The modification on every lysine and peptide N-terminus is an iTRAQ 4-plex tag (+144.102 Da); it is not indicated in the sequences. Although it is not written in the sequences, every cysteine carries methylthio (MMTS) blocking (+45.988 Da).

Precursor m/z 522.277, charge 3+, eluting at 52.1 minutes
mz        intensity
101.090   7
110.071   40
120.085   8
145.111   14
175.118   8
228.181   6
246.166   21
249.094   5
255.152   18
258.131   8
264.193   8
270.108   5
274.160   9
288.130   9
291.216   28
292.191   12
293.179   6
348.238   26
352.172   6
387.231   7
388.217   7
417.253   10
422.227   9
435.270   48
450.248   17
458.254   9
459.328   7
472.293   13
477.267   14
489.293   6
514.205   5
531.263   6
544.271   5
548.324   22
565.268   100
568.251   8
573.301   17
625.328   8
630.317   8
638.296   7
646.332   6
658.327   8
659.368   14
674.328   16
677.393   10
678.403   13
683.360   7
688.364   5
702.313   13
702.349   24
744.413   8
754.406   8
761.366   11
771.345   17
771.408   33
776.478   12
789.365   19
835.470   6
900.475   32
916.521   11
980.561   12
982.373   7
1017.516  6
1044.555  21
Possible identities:
1. FTGDHSVEISGK | 99%
Elemental formula: C63[13C]6H109N17[15N]2O22
Theoretical neutral mass: 1563.8137 Da
Matched intensity: 37%
Fragment assignments:
110.071	imm. H
145.111	whole tag
291.216	y(1)
348.238	y(2)
417.253	y(3)-H2O
435.270	y(3)
450.248	b(3)
565.268	b(4)
677.393	y(5)
771.345	b(6)-H2O
789.365	b(6)

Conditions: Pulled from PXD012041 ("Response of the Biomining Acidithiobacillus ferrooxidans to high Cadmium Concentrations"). Taxon: Acidithiobacillus ferrooxidans ATCC 53993. Recorded for this sample: strain: ATCC 53993; material: cells; itraq mix: control (114), adapted to 100 mM CdSO4 (115), 60 min shock in 75 mM CdSO4 (116). The digest was prepared with trypsin. Instrument: TripleTOF 5600.